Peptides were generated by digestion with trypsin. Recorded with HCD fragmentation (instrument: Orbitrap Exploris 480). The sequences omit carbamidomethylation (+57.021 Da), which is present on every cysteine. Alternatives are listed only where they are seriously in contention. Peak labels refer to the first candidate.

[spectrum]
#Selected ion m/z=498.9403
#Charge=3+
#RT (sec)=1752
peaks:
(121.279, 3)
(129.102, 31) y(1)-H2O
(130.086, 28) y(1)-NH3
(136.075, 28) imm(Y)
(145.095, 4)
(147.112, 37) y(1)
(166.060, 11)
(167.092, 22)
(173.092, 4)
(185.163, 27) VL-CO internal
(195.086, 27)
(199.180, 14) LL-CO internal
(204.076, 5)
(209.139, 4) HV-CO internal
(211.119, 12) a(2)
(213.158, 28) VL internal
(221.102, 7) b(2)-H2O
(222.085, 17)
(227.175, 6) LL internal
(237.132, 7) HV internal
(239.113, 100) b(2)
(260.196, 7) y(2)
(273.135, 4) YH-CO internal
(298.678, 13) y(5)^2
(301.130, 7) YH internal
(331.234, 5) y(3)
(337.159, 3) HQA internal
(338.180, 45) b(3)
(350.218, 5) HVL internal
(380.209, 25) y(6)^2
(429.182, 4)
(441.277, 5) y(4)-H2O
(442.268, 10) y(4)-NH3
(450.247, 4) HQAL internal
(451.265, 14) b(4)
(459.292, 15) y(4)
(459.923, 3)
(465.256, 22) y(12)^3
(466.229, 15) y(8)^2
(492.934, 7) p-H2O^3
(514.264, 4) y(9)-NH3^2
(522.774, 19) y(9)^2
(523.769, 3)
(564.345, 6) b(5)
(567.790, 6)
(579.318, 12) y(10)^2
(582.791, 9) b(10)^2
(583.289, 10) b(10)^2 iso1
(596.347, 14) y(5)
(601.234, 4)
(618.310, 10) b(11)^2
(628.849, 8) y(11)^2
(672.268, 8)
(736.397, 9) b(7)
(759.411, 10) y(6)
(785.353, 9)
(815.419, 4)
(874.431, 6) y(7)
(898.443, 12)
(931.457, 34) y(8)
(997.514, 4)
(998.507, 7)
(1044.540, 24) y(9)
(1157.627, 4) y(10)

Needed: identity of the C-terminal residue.
It is lysine (K).

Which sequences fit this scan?
#1 THVLLGDYHQALK 0.99